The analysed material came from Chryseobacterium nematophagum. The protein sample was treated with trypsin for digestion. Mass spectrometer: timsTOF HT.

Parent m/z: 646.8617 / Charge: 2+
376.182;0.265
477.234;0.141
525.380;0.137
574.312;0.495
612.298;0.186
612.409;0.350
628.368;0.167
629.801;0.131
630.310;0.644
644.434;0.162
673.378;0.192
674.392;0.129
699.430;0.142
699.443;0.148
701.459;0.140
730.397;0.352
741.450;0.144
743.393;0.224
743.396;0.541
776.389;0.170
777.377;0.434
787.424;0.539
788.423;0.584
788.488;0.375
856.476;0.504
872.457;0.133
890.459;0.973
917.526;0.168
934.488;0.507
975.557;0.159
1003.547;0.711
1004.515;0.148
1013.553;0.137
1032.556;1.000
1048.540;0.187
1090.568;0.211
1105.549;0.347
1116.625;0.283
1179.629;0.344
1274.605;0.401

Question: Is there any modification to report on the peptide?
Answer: No, none to report.

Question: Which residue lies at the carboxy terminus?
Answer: Alanine [A].

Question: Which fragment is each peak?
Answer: b3 376.182; y6 644.434; y7 701.459; b7 777.377; y8 788.488; b8-H2O 872.457; b8 890.459; y9 917.526; b9 1003.547; y10 1032.556; b10 1116.625; y11 1179.629

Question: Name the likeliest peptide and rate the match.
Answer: IFDESGKLILSA 99%

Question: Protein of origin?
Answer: T9SS C-terminal target domain-containing protein (D1632_17685, A0A3M7L5X6), residues 230 to 241 (not unique: other genes encoding it, 2).